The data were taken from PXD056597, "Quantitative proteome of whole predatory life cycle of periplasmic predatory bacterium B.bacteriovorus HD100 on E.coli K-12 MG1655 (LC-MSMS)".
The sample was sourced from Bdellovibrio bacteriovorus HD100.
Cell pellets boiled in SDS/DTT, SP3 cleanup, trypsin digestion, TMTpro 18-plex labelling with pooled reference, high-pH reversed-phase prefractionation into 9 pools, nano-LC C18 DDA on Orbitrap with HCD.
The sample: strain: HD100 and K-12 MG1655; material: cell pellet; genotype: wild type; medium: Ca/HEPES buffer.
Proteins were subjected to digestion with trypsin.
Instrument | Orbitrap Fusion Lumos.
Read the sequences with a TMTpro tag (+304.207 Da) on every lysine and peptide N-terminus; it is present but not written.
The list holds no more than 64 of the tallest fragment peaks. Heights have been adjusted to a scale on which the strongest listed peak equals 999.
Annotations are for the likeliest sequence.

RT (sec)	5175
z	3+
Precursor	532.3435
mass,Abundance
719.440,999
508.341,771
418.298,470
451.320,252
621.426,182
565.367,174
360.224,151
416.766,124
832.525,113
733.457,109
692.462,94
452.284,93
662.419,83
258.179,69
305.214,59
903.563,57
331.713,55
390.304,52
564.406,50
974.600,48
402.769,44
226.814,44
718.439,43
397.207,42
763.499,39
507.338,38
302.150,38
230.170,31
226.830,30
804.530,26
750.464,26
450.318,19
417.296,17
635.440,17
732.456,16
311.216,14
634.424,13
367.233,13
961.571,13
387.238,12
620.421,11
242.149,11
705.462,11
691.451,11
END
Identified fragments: 719.44 is b4+, 508.34 is y2+, 418.30 is b1+, 451.32 is y1+, 621.43 is y3+, 832.53 is b5+, 692.46 is y4+, 662.42 is b3+, 305.21 is cleaved tag, 903.56 is b6+, 390.30 is a1+, 974.60 is b7+, 763.50 is y5+, 302.15 is int(PFG), 804.53 is a5+, 311.22 is y3++, 634.42 is a3+, 242.15 is int(GIA)
Top hit: IPFGIAAIGK
Confidence in the match: 99%
Alternative assignments: none
Modifications: only the fixed ones
Chemical formula: C64[13C]14H129N13[15N]4O17
Theoretical neutral mass: 1594.0103 Da
Matched intensity: 72%
Bonds covered: 8 of 9
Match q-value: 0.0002
Protein match: Glycine--tRNA ligase (glyQS, Q6MNT9)
Residues: 171-180
Taxon: Bdellovibrio bacteriovorus